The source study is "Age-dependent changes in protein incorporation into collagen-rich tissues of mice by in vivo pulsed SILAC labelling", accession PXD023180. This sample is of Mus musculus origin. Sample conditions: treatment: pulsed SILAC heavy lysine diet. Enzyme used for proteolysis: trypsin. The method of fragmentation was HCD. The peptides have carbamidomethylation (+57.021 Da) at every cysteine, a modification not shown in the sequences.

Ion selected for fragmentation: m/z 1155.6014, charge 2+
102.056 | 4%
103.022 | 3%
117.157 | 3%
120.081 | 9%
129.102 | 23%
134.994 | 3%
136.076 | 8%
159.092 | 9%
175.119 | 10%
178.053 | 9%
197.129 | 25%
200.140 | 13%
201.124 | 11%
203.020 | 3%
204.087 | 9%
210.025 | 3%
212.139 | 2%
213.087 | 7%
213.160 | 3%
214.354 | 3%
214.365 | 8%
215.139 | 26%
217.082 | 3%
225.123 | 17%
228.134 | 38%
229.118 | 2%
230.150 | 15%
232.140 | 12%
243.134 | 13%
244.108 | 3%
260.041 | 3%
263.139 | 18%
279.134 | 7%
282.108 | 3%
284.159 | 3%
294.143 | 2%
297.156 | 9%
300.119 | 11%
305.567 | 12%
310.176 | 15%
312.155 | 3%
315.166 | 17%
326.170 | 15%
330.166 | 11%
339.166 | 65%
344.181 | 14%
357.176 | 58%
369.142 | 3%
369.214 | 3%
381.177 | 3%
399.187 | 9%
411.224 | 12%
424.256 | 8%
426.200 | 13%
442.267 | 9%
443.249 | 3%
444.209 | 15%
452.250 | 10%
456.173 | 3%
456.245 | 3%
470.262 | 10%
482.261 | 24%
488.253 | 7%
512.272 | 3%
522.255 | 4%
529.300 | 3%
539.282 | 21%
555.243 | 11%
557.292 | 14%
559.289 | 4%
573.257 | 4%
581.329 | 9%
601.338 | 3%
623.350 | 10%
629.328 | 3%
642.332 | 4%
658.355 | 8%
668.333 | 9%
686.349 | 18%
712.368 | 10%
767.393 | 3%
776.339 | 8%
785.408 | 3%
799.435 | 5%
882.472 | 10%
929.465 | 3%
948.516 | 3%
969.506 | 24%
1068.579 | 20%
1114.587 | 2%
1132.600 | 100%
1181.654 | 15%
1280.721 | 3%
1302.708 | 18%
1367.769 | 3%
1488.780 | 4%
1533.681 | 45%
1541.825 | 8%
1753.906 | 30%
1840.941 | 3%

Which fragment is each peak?
339.166 b3-H2O; 357.176 b3; 1753.906 y17; 215.139 a2; 482.261 y4; 969.506 y9; 539.282 b5-H2O; 1068.579 y10; 225.123 b2-H2O; 315.166 int. NLS; 1181.654 y11; 310.176 y2; 557.292 b5; 243.134 b2; 411.224 y3; 300.119 int. SPD; 470.262 b4; 712.368 y6; 452.250 b4-H2O; 882.472 y8; 297.156 int. NLS-H2O; 581.329 y5; 442.267 a4; 136.076 imm. Y; 1541.825 y15; 102.056 a1; 573.257 int. PDSSSV; 1840.941 y18; 1367.769 y13; 529.300 a5; 282.108 int. SPD-H2O; 1280.721 y12

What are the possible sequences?
EINLSPDSSSVIVSGLMVATKY
Confidence: 99%

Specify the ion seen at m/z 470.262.
The identity of the m/z 470.262 peak is b4: the first 4 residues (EINL), charge 1+.

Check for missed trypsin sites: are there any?
Yes, 1; the enzyme did not cut after K21.